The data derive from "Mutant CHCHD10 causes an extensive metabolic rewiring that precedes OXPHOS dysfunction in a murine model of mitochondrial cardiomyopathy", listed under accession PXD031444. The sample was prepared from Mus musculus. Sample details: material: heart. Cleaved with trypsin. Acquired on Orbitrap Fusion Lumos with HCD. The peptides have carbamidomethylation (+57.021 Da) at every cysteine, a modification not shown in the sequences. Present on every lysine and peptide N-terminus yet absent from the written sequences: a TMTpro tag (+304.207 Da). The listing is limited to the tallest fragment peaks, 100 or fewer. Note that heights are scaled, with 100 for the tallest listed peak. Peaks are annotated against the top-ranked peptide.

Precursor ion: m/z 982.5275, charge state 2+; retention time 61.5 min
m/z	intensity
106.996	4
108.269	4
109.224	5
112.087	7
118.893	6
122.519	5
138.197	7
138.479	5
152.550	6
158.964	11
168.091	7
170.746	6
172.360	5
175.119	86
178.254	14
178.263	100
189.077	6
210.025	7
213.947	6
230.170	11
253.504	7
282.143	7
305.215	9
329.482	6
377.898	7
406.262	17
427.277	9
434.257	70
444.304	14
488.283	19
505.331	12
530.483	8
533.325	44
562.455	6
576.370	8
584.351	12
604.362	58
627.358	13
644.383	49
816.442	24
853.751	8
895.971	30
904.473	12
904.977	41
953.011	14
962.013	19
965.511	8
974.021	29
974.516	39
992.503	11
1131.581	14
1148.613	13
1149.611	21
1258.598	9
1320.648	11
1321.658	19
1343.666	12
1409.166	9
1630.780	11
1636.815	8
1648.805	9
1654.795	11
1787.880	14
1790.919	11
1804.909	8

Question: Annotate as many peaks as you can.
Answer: 112.087 [imm R-17] | 175.119 [y1] | 305.215 [whole tag] | 406.262 [a1] | 427.277 [y3-17] | 434.257 [b1] | 444.304 [y3] | 505.331 [a2] | 533.325 [b2] | 576.370 [a3] | 604.362 [b3] | 627.358 [y5-17] | 644.383 [y5] | 816.442 [b5] | 1131.581 [y9-17] | 1148.613 [y9] | 1343.666 [y11-17]

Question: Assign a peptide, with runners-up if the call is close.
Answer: EVAPDFELDAELRR - 99%

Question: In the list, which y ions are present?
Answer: y1, y3, y5 and y9.

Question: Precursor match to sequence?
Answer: Error +3.5 ppm vs. calculated m/z 982.5240.